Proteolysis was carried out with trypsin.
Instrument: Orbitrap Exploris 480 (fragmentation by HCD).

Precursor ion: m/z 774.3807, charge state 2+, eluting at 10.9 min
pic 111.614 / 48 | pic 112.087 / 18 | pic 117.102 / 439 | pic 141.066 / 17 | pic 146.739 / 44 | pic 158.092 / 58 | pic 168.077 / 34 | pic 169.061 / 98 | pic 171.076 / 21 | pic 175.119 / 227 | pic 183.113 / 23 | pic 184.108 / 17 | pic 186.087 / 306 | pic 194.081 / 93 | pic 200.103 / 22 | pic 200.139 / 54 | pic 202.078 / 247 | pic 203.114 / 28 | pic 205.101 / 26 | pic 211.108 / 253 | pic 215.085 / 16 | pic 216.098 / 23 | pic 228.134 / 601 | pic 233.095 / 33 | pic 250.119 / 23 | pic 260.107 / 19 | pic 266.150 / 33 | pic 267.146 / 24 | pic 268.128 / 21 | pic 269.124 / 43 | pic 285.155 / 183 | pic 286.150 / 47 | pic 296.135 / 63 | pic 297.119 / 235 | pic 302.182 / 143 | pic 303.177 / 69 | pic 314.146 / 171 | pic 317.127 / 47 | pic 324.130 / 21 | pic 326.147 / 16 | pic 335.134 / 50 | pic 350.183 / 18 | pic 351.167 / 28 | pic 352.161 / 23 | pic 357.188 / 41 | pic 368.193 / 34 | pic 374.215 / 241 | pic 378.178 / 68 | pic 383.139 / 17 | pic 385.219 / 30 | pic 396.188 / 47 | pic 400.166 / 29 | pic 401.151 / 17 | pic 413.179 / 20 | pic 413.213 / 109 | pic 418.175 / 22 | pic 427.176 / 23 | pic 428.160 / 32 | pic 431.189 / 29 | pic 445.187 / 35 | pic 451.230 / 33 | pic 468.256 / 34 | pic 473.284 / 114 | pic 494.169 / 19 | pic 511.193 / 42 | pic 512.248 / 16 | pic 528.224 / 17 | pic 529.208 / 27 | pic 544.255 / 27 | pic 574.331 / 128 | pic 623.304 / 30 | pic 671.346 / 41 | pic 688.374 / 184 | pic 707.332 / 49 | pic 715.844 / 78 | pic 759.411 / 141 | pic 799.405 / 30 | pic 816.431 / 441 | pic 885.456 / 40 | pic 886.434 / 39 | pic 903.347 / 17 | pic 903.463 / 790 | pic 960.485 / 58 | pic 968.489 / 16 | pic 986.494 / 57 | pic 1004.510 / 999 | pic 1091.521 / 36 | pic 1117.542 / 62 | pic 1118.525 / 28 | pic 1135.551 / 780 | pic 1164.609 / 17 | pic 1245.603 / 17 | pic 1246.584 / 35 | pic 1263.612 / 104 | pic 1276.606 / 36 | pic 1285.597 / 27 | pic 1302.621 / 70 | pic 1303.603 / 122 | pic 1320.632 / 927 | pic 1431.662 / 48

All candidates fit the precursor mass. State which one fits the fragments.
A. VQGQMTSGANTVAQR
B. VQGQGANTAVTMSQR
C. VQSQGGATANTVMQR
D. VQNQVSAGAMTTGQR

Choose A, VQGQMTSGANTVAQR. The b and y ion matches total 17 for A, 9 for B, 5 for C and 5 for D.

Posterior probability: 99%
Assignments:
175.119	y_1
303.177	y_2
374.215	y_3
473.284	y_4
574.331	y_5
688.374	y_6
759.411	y_7
816.431	y_8
903.463	y_9
1004.510	y_10
1135.551	y_11
1263.612	y_12
1320.632	y_13
228.134	b_2
285.155	b_3
413.213	b_4
544.255	b_5
158.092	y_1-NH3
286.150	y_2-NH3
357.188	y_3-NH3
671.346	y_6-NH3
799.405	y_8-NH3
885.456	y_9-H2O
886.434	y_9-NH3
986.494	y_10-H2O
1117.542	y_11-H2O
1118.525	y_11-NH3
1246.584	y_12-NH3
623.304	y_12-H2O++
1302.621	y_13-H2O
1303.603	y_13-NH3
1431.662	y_14-NH3
715.844	y_14-H2O++
211.108	b_2-NH3
267.146	b_3-H2O
268.128	b_3-NH3
396.188	b_4-NH3
200.139	a_2
385.219	a_4
186.087	QG internal
200.103	AQ internal
205.101	MT-CO internal
215.085	MT-H2O internal
216.098	NT internal
233.095	MT internal
260.107	QM internal
314.146	QGQ internal
317.127	GQM internal
418.175	GQMT internal
445.187	QGQM internal
112.087	Imm-R-NH3